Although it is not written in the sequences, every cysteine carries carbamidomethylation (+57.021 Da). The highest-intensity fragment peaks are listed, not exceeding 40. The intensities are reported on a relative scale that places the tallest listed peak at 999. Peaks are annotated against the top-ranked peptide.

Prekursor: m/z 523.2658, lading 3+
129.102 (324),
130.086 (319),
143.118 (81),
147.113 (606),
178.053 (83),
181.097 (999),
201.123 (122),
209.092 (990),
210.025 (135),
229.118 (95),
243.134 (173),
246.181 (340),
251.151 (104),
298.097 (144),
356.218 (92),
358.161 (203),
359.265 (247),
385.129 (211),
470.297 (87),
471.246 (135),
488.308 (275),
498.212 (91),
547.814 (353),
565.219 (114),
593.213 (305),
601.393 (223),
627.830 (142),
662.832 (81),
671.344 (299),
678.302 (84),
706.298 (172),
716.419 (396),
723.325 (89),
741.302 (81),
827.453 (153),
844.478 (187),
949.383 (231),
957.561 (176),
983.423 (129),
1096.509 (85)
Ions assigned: 147.11: y1, 246.18: y2, 359.27: y3, 488.31: y4, 601.39: y5, 716.42: y6, 844.48: y7, 957.56: y8, 547.81: y9(2+), 627.83: y10(2+), 671.34: y11(2+), 129.10: y1-H2O, 130.09: y1-NH3, 470.30: y4-H2O, 827.45: y7-NH3, 662.83: y11-NH3(2+), 209.09: b2-H2O, 593.21: b5-H2O, 706.30: b6-H2O, 949.38: b8-H2O, 201.12: int. DL-CO, 229.12: int. DL, 243.13: int. LE, 251.15: int. HL, 298.10: int. CH, 356.22: int. LEL, 358.16: int. DLE, 385.13: int. SCH, 471.25: int. DLEL, 498.21: int. SCHL, 723.33: int. PSCHLQ
First choice: EPSCHLQDLELVK
Certainty: high, 99%
Next best: none found
Precursor error: +2.8 ppm; Order taken from the database: E1-P2

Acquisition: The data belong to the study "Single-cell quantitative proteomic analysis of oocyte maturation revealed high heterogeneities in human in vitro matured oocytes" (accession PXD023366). The origin of the sample is Homo sapiens. The sample: material: oocyte (single cell); time: metaphase II; treatment: in vitro maturation. The peptides come from proteins digested with trypsin. The mass spectrometer used was Q Exactive HF, with HCD as the fragmentation method.